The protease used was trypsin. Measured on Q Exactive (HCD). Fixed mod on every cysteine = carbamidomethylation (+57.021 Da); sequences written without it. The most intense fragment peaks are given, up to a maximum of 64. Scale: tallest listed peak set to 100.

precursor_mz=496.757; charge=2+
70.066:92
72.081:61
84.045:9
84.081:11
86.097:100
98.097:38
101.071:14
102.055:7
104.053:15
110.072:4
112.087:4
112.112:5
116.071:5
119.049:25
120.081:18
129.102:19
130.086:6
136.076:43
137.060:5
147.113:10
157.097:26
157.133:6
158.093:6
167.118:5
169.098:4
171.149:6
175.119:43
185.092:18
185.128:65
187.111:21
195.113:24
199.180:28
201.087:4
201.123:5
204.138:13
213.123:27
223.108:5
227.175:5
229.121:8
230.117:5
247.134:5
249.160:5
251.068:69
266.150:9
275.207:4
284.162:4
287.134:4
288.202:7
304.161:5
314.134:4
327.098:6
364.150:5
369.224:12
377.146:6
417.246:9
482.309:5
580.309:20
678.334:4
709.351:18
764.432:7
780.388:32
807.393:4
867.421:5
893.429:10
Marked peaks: 175.119 y1 +R, 304.161 y2 +E, 417.246 y3 +L, 580.309 y4 +Y, 709.351 y5 +E, 780.388 y6 +A, 867.421 y7 +S, 213.123 b2 +[Delta:H(2)C(2)]-VS, 284.162 b3 +A, 158.093 y1-NH3, 287.134 y2-NH3, 195.113 b2-H2O, 266.150 b3-H2O, 98.097 a1, 185.128 a2, 201.087 internal AE, 364.150 internal AEY, 72.081 imm V, 84.045 imm E-H2O, 86.097 imm L/I, 102.055 imm E, 112.087 imm R-NH3, 136.076 imm Y
Call: [Delta:H(2)C(2)]-VSAEYLER, probability 85%; alternatively another sequence or form, probability 15%
PTMs: an acetaldehyde adduct on the N-terminus
Bond coverage: 7 of 7
Observed mass: 991.499 Da
Stretches of unproven order: none